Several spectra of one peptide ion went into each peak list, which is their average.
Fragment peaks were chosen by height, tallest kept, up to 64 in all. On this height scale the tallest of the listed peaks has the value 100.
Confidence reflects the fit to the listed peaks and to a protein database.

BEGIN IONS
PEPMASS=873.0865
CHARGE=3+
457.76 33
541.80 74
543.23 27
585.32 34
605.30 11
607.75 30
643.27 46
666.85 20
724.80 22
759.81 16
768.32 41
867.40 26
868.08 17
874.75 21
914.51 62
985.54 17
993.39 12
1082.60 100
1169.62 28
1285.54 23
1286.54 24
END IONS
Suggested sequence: VGDGDVGPNTGGMGAYSPAPIVTDELK [very likely]
PTMs: none | Chemical formula: C112H177N29O41S | Monoisotopic mass: 2616.2377 Da | Bonds covered: 6 of 26 | Order not shown by the fragments: V1-V6, G7-A15, P20-K27
Matched peaks: y10 at 1082.60, y10^2+ at 541.80, y8 at 914.51, y11^2+ at 585.32, y8^2+ at 457.76, y11 at 1169.62, b6 at 543.23, precursor-17^3+ at 867.40, b15 M+1 at 1286.54, b15 at 1285.54, y12^2+ at 666.85, y9 at 985.54

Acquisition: The sample under study is from Zea mays. Fragmentation type: CID.